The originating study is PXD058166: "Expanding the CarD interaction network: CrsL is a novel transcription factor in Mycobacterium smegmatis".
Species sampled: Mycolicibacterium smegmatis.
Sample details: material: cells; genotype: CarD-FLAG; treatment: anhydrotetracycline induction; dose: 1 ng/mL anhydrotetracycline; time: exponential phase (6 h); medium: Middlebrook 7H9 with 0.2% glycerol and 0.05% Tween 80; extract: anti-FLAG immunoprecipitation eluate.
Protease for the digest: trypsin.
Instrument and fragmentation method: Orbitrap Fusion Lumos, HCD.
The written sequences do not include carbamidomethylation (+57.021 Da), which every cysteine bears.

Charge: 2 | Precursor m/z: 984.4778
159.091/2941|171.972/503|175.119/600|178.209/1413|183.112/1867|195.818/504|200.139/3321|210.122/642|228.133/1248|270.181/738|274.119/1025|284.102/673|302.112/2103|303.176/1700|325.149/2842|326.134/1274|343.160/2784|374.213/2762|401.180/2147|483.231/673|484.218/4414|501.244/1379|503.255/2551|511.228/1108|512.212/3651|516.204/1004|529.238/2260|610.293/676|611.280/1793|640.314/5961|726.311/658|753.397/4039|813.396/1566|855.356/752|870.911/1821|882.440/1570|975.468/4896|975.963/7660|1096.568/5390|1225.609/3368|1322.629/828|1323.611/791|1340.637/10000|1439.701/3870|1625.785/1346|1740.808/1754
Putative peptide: QVDWVDEITELHEAGAR, high, 99%
Mods: none; Elemental formula: C85H130N24O30; Calculated monoisotopic mass: 1966.9385 Da; Precursor error: +1.3 ppm; Share of listed intensity explained: 90%; Source protein: Fatty acid synthase (MSMEI_4637, I7GCU8); Residues: 333-349; Taxon: Mycolicibacterium smegmatis; Order not shown by the fragments: Q1-V2, I8-T9, G15-A16
Explained peaks:
175.119	y1+
303.176	y3+
374.213	y4+
503.255	y5+
640.314	y6+
753.397	y7+
882.440	y8+
1096.568	y10+
1225.609	y11+
1340.637	y12+
1439.701	y13+
1625.785	y14+
813.396	y14++
1740.808	y15+
870.911	y15++
228.133	b2+
343.160	b3+
529.238	b4+
1322.629	y12-H2O+
1323.611	y12-NH3+
210.122	b2-H2O+
325.149	b3-H2O+
326.134	b3-NH3+
511.228	b4-H2O+
512.212	b4-NH3+
610.293	b5-H2O+
611.280	b5-NH3+
726.311	b6-NH3+
855.356	b7-NH3+
200.139	a2+
501.244	a4+
975.468	p-H2O++
975.963	p-NH3++
274.119	internal-DW-CO
302.112	internal-DW
401.180	internal-VDW
516.204	internal-DWVD
159.091	Imm-W